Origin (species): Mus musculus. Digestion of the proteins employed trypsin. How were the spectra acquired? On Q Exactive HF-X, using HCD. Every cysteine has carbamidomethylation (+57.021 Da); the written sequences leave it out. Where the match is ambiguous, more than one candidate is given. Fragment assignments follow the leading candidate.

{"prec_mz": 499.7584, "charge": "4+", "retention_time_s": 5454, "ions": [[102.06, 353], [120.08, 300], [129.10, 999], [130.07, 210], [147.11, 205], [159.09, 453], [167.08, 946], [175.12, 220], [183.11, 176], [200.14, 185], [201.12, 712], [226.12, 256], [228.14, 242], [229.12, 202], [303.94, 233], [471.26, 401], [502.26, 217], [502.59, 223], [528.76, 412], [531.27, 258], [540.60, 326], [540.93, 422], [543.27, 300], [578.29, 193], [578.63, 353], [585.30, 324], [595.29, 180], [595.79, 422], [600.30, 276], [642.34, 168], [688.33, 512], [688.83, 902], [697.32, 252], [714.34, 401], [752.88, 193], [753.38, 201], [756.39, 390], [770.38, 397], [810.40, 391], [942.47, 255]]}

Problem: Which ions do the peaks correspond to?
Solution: 147.11 -> y1, 543.27 -> y4, 642.34 -> y5, 756.39 -> y6, 942.47 -> y7, 528.76 -> y8++, 585.30 -> y9++, 471.26 -> b4, 600.30 -> b5, 714.34 -> b6, 129.10 -> y1-H2O, 226.12 -> b2-NH3, 697.32 -> b6-NH3, 810.40 -> b7-NH3, 102.06 -> imm. E, 159.09 -> imm. W

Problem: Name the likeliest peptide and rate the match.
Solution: KNDIENILNWNVMQHK
Match confidence: very strong
Close rivals: none

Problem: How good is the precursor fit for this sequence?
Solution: The expected m/z is 499.7572, making the error +2.4 ppm.